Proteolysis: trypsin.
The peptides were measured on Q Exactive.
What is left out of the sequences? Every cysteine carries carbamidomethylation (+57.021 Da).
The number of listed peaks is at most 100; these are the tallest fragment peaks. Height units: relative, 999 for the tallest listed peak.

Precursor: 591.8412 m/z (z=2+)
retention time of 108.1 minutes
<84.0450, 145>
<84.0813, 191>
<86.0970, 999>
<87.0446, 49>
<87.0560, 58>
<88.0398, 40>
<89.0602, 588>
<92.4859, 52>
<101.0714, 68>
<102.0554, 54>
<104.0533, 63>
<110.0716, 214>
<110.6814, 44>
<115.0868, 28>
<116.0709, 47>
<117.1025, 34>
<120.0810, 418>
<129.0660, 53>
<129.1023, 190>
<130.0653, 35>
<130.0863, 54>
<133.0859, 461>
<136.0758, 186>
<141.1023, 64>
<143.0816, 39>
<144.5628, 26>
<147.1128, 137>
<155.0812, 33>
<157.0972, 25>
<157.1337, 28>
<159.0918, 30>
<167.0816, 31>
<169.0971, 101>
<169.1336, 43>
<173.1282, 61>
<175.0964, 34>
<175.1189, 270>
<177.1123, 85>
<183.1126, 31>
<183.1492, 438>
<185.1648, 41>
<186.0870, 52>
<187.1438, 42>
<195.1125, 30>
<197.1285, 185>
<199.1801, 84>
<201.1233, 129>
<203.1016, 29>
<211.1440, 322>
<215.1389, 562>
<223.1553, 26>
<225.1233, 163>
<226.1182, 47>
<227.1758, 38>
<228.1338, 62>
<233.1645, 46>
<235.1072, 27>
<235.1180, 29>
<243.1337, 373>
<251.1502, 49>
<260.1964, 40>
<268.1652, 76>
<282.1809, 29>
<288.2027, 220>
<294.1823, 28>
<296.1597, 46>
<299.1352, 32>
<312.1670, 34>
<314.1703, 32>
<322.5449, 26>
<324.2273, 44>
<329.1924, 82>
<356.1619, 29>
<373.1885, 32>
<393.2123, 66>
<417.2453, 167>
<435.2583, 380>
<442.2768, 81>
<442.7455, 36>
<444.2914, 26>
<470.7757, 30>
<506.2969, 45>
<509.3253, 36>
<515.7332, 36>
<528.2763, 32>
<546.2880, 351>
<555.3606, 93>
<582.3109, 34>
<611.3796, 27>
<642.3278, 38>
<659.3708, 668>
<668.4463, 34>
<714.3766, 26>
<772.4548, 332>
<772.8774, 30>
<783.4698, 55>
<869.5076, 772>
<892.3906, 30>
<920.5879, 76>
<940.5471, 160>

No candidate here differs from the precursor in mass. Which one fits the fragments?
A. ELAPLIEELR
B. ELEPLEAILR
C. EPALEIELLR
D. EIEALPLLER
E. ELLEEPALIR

(A)
How many b and y ions does each candidate match? 12 for A, 6 for B, 3 for C, 5 for D and 5 for E.

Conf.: 99%
Labelled peaks: 175.1189 -> y1 | 288.2027 -> y2 | 417.2453 -> y3 | 546.2880 -> y4 | 659.3708 -> y5 | 772.4548 -> y6 | 869.5076 -> y7 | 435.2583 -> y7²⁺ | 940.5471 -> y8 | 470.7757 -> y8²⁺ | 243.1337 -> b2 | 314.1703 -> b3 | 528.2763 -> y4-H2O | 225.1233 -> b2-H2O | 296.1597 -> b3-H2O | 393.2123 -> b4-H2O | 506.2969 -> b5-H2O | 102.0554 -> a1 | 215.1389 -> a2 | 141.1023 -> int AP-CO | 169.0971 -> int AP | 183.1492 -> int PL-CO | 199.1801 -> int LI-CO | 211.1440 -> int PL | 227.1758 -> int LI | 282.1809 -> int LAP | 324.2273 -> int PLI | 582.3109 -> int PLIEE | 84.0450 -> E-H2O immonium | 86.0970 -> L/I immonium